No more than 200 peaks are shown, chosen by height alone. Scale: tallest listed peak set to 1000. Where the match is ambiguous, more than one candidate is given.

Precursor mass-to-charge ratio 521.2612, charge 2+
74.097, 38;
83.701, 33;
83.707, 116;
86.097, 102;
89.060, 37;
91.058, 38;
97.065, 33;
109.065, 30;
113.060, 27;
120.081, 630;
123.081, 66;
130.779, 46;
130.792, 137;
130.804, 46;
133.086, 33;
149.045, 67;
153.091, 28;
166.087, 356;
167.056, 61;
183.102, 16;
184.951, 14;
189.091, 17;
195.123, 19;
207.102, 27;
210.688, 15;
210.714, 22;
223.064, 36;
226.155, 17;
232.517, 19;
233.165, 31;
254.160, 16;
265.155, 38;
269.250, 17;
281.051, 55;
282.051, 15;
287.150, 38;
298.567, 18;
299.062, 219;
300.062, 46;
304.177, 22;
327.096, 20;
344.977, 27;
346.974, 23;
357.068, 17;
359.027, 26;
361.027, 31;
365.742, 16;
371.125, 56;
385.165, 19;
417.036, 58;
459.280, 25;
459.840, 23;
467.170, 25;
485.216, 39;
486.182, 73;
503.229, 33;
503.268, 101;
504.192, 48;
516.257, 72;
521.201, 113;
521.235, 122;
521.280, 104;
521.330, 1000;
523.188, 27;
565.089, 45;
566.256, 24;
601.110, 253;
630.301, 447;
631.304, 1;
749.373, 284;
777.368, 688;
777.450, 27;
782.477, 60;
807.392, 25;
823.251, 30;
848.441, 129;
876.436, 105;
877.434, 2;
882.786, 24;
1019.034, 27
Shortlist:
1) FRPDNFVF (confidence 95%)
Elemental formula: C51H68N12O12; Monoisotopic mass: 1040.5080 Da; Intensity explained: 41%
Peak labels:
y1+ 166.09
y2+ 265.16
b2+ 304.18
b4+ 516.26
b5+ 630.30
b6+ 777.37
b7+ 876.44
b2-NH3+ 287.15
a6+ 749.37
a7+ 848.44
internal RP 254.16
immonium F 120.08
b5+ M+1 631.30
b7+ M+1 877.43

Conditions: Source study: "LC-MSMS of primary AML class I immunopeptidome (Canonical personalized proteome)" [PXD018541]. The biological material was derived from Homo sapiens. Recorded for this sample: material: leukemic blasts; clinical group: acute myeloid leukemia; extract: MHC class I peptides. The peptides were analyzed without enzymatic digestion. Spectra from Q Exactive HF.